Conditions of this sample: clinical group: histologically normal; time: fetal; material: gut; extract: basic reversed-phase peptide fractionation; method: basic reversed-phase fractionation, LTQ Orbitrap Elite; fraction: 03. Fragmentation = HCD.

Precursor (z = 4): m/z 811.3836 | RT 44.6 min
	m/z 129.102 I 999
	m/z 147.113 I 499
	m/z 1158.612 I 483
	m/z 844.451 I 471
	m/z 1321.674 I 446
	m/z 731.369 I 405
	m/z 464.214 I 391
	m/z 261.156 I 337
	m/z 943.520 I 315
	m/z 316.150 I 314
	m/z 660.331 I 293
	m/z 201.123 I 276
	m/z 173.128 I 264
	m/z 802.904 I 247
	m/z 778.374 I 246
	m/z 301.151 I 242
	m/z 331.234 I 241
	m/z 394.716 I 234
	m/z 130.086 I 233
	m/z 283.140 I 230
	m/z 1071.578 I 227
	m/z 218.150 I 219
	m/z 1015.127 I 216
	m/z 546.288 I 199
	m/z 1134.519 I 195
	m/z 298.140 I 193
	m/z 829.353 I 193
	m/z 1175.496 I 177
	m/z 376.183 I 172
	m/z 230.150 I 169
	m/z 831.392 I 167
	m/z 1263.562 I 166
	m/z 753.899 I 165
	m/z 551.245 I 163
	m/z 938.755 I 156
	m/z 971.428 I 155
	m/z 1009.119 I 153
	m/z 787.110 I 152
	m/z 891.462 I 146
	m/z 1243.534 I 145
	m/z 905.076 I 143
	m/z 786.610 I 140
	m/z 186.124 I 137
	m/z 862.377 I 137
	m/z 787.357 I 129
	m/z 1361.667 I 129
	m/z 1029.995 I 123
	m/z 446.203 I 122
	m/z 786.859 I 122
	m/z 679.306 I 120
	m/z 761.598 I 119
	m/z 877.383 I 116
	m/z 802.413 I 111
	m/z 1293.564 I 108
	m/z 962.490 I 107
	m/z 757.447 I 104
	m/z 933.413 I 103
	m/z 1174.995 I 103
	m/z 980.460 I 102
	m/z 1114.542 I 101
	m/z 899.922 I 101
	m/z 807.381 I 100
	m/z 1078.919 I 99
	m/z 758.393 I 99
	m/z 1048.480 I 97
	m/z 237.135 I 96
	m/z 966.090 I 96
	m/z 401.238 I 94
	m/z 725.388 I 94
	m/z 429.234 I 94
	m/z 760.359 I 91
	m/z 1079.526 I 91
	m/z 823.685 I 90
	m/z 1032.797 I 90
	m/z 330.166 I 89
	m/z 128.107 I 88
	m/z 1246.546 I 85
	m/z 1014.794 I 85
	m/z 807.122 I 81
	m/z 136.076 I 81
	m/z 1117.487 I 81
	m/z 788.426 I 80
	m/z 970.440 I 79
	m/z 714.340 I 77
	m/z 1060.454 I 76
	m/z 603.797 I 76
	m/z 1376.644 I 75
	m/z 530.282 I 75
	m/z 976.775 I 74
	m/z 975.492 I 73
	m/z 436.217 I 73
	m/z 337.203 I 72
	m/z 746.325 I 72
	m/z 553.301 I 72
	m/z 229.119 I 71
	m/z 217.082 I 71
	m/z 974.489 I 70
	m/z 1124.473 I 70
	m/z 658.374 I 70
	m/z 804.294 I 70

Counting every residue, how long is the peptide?
28 residues.

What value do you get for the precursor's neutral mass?
3241.505 Da, found by subtracting 1.00728 from the m/z and multiplying the difference by 4.

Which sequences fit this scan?
VTDLTKVHTEC[+57.0215]C[+57.0215]HGDLLEC[+57.0215]ADDRADLAK
Probability correct: 90%

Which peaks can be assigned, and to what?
{"y1-18": 129.102, "y1-17": 130.086, "y1": 147.113, "a2": 173.128, "b2": 201.123, "y2": 218.150, "b3-18": 298.140, "b3": 316.150, "internal-TDL": 330.166, "y3": 331.234, "y6^2": 337.203, "y7^2": 394.716, "a4": 401.238, "b4": 429.234, "b5": 530.282, "b6": 658.374, "b7": 757.447, "y27^4": 786.610, "y27^4 isotope": 786.859, "y27^4 2nd isotope": 787.110, "y27^4 3rd isotope": 787.357, "y7": 788.426, "p-17^4": 807.122, "y21^3": 829.353, "y15^2": 831.392, "y22^3": 862.377, "b15^2": 877.383, "y16^2": 899.922, "y23^3": 905.076, "y24^3": 938.755, "b25^3": 971.428, "y9": 974.489, "y9 isotope": 975.492, "b26^3": 1009.119, "y26^3": 1014.794, "y26^3 isotope": 1015.127, "b27^3": 1032.797, "y27^3": 1048.480, "y10-17": 1117.487, "y19^2": 1124.473, "y10": 1134.519, "y20^2": 1174.995, "y20^2 isotope": 1175.496, "y21^2": 1243.534, "y11-17": 1246.546, "y11": 1263.562, "y12": 1376.644}